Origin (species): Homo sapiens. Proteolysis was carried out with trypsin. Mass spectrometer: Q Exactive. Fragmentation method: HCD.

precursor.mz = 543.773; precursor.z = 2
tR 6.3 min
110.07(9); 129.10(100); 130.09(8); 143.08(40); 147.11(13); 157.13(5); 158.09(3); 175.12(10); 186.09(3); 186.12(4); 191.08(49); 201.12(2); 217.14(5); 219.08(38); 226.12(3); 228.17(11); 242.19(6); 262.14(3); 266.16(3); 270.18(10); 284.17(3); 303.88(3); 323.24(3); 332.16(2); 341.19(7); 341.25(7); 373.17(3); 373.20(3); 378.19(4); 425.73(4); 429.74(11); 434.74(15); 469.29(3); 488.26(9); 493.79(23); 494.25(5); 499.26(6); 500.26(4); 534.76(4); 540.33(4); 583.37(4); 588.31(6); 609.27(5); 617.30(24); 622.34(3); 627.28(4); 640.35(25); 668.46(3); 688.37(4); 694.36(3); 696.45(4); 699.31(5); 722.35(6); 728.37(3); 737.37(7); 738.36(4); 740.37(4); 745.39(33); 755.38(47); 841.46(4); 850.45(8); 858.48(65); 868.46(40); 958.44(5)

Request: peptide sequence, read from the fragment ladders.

The 2+ precursor ion, m/z 543.773, has neutral mass 1085.531 Da.

Start at 19.018 (water plus a proton) and follow the y series from the C-terminus:
y1 147.11: +128.09 = K
y2 284.17: +137.06 = H
y3 341.19: +57.02 = G
y4 469.29: +128.10 = K
y6 640.35: +171.06 = possibly G + N (order not shown)
y7 755.38: +115.03 = D
y8 868.46: +113.08 = L/I
Gap from the last y ion to MH+: 218.08 = possibly A + M(+15.99), or M + S (order not shown)

b series from the N-terminal end, starting value H+ (1.007):
b2 219.08: +218.07 = possibly A + M(+15.99), or M + S (order not shown)
b3 332.16: +113.08 = L/I

Sequence with mass gaps: [218.07]LD[171.06]KGHK. Any L could be I.

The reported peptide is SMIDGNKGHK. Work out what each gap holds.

218.07: SM, 218.073 by calculation
171.06: GN, 171.064 by calculation
Total: 1085.529 Da calculated, 1085.531 Da from the precursor.

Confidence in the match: firm
Assignments:
ion	m/z
y1	147.11
y2	284.17
y3	341.19
y4	469.29
y6	640.35
y7	755.38
y7(2+)	378.19
y8	868.46
y8(2+)	434.74
y9(2+)	500.26
b2	219.08
b3	332.16
y1-H2O	129.10
y1-NH3	130.09
y2-H2O	266.16
y7-H2O	737.37
y7-NH3	738.36
y8-H2O	850.45
y8-H2O(2+)	425.73
a2	191.08
p-H2O(2+)	534.76
imm(H)	110.07